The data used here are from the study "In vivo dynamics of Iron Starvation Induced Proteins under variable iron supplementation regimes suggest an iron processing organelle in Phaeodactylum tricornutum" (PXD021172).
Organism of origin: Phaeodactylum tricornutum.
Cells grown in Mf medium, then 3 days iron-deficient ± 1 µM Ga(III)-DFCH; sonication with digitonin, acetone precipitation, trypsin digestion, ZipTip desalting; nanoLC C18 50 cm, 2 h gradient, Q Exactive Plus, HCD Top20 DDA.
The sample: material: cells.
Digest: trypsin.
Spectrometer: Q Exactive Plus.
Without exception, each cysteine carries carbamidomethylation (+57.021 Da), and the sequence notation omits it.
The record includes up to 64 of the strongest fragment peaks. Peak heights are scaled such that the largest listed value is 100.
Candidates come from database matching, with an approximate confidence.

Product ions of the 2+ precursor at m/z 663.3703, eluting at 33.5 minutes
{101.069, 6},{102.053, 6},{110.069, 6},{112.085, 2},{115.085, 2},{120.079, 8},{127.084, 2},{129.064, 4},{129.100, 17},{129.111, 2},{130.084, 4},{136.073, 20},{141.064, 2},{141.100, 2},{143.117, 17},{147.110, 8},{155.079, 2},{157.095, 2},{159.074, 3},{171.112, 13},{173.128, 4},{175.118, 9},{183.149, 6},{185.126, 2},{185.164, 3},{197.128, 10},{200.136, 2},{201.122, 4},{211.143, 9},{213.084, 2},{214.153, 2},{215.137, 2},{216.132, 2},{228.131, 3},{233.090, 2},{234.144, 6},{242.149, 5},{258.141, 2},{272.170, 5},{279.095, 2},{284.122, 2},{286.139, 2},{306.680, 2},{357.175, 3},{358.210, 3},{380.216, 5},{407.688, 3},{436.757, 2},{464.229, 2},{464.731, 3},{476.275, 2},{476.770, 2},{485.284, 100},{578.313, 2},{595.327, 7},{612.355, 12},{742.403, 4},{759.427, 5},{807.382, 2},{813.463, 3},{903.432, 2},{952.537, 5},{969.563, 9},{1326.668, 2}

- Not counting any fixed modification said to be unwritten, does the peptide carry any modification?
  None.

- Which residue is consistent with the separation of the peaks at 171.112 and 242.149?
  The peaks are 71.037 apart, matching alanine (A) with residue mass 71.037.

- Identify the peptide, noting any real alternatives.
  AVADPLFPSRPR
Estimated probability: 99%

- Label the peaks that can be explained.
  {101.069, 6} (unassigned),{102.053, 6} (unassigned),{110.069, 6} (unassigned),{112.085, 2} (imm(R-NH3)),{115.085, 2} (unassigned),{120.079, 8} (imm(F)),{127.084, 2} (unassigned),{129.064, 4} (unassigned),{129.100, 17} (unassigned),{129.111, 2} (unassigned),{130.084, 4} (unassigned),{136.073, 20} (unassigned),{141.064, 2} (unassigned),{141.100, 2} (unassigned),{143.117, 17} (a2),{147.110, 8} (unassigned),{155.079, 2} (unassigned),{157.095, 2} (unassigned),{159.074, 3} (unassigned),{171.112, 13} (b2),{173.128, 4} (unassigned),{175.118, 9} (y1),{183.149, 6} (internal PL-CO),{185.126, 2} (unassigned),{185.164, 3} (unassigned),{197.128, 10} (unassigned),{200.136, 2} (unassigned),{201.122, 4} (unassigned),{211.143, 9} (internal PL),{213.084, 2} (internal DP),{214.153, 2} (a3),{215.137, 2} (unassigned),{216.132, 2} (unassigned),{228.131, 3} (unassigned),{233.090, 2} (unassigned),{234.144, 6} (unassigned),{242.149, 5} (b3),{258.141, 2} (unassigned),{272.170, 5} (y2),{279.095, 2} (unassigned),{284.122, 2} (internal ADP),{286.139, 2} (internal VAD),{306.680, 2} (unassigned),{357.175, 3} (b4),{358.210, 3} (internal PLF),{380.216, 5} (y6 2+),{407.688, 3} (unassigned),{436.757, 2} (y7 2+),{464.229, 2} (unassigned),{464.731, 3} (unassigned),{476.275, 2} (y8-H2O 2+),{476.770, 2} (y8-NH3 2+),{485.284, 100} (y8 2+),{578.313, 2} (y10 2+),{595.327, 7} (y5-NH3),{612.355, 12} (y5),{742.403, 4} (y6-NH3),{759.427, 5} (y6),{807.382, 2} (unassigned),{813.463, 3} (unassigned),{903.432, 2} (unassigned),{952.537, 5} (y8-NH3),{969.563, 9} (y8),{1326.668, 2} (unassigned)

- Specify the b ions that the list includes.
  b2, b3 and b4.